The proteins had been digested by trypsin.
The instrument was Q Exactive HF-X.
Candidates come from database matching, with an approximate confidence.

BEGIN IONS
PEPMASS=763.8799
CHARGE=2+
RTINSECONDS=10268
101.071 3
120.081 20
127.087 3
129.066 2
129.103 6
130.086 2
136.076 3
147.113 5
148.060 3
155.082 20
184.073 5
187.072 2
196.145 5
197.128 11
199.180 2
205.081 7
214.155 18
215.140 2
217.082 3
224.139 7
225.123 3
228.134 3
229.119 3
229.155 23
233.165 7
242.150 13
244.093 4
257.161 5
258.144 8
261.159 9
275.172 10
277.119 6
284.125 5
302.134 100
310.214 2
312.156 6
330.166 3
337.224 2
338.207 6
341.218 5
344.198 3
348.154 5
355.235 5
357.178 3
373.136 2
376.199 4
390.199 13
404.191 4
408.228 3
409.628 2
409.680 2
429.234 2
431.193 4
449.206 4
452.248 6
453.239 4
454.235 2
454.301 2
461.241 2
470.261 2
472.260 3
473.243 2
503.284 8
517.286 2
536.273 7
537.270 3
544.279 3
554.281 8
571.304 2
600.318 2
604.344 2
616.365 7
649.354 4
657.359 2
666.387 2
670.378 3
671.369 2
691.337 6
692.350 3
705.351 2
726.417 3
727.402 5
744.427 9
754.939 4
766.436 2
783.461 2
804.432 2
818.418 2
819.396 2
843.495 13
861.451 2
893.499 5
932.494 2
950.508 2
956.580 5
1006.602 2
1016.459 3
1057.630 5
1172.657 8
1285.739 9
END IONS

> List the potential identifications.
FLFEATIGAAGFPGE (99%)

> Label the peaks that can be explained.
120.081 imm. F, 148.060 y1, 187.072 y2-H2O, 205.081 y2, 233.165 a2, 242.150 int(IGA), 261.159 b2, 284.125 y3-H2O, 302.134 y3, 348.154 int(FEA), 390.199 int(LFE), 408.228 b3, 431.193 y4-H2O, 449.206 y4, 461.241 int(LFEA), 537.270 b4, 691.337 b6-H2O, 804.432 b7-H2O, 861.451 b8-H2O, 932.494 b9-H2O, 950.508 b9